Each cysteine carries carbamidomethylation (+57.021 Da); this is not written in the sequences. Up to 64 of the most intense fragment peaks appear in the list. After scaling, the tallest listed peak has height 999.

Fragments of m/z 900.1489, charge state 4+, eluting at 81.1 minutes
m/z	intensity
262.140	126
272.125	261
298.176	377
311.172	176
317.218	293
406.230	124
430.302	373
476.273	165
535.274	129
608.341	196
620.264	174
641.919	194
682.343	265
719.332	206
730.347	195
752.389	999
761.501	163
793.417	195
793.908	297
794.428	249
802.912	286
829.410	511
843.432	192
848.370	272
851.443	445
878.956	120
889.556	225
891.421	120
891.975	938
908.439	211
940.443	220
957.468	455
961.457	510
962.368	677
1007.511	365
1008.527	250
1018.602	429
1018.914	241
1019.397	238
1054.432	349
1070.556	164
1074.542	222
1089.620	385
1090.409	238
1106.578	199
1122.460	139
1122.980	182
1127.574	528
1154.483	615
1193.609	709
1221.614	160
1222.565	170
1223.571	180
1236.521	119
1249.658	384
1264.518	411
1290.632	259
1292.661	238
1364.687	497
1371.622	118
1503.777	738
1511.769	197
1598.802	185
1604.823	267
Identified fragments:
| m/z | ion |
|---|---|
| 406.230 | y(4) |
| 535.274 | y(5) +E |
| 682.343 | y(6) +F |
| 829.410 | y(7) +F |
| 957.468 | y(8) +Q |
| 1070.556 | y(9) +I |
| 1127.574 | y(10) +G |
| 1290.632 | y(11) +Y |
| 962.368 | b(16)^2 |
| 641.919 | b(16)^3 |
| 1018.914 | b(17)^2 +L |
| 1054.432 | b(18)^2 +A |
| 1154.483 | b(20)^2 +AE |
| 1264.518 | b(22)^2 +YG |
| 940.443 | y(8)-NH3 |
| 272.125 | int. AAE |
Interpretation: CDM(ox)DEDREVSREEGAQLAAEYGIQFFETSAK
P(correct): 0.90
Modified residues: oxidation on M3 | Elemental formula: C150H229N41O58S2 | Theoretical neutral mass: 3596.5672 Da | Precursor error: -0.2 ppm | Share of listed intensity explained: 28% | Bond coverage: 11 of 30 | Protein's organism: Ectocarpus siliculosus | Residues whose order the peaks leave open: C1-Q16, A19-E20, T28-K31
Probable co-eluting peptide: TTSFDCAEQFAIIVAK/2 at m/z 900.94, with y(3) 317.218, y(4) 430.302, y(8) 889.556, y(11) 1249.658, y(12) 1364.687

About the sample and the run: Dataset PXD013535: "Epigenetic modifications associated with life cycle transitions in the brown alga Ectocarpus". Sample organism: Ectocarpus siliculosus. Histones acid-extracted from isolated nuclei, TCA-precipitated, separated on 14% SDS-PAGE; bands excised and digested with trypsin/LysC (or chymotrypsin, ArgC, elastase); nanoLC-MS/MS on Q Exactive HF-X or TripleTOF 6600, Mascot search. Conditions of this sample: strain: Ec32; material: histones from isolated nuclei; extract: acid-extracted histones, SDS-PAGE gel band, protease digest. Digestion enzyme: trypsin. Instrument: Q Exactive HF-X (fragmentation by HCD).